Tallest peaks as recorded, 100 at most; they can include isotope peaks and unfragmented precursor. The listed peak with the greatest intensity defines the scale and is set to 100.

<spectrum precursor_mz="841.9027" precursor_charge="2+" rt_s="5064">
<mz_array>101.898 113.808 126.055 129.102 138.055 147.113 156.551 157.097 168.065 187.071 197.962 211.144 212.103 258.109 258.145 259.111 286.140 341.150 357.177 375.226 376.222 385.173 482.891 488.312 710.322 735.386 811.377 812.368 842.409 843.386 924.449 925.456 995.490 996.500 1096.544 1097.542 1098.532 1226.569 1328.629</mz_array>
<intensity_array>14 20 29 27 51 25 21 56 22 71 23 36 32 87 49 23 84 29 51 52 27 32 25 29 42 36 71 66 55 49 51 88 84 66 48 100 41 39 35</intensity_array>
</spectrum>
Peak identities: y1 +K at 147.11; y3 +VE at 375.23; y4 +L at 488.31; y5 +C(cys) at 710.32; y6 +T at 811.38; y7 +L at 924.45; y8 +A at 995.49; y9 +T at 1096.54; b2 +VG at 157.10; b3 +E at 286.14; b4 +A at 357.18; a2 at 129.10; a3 at 258.15; internal-GE at 187.07; internal-GEA at 258.11; internal-GEA isotope at 259.11; y8 isotope at 996.50
Top candidate: VGEATETALTC(cys)LVEK [90%]
Modifications: cysteinylation on C11; Elemental formula: C69H119N17O27S2; Bond coverage: 11 of 14; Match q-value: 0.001; Precursor neutral mass: 1681.791 Da

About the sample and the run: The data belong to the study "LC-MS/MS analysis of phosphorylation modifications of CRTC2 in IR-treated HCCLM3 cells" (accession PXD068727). Taxon: Homo sapiens. The sample: strain: HCCLM3; material: cells; treatment: ionizing irradiation; extract: CRTC2 pull-down, tryptic digest. Cleaved with trypsin. The instrument in this experiment was Orbitrap Eclipse; ions were fragmented by HCD.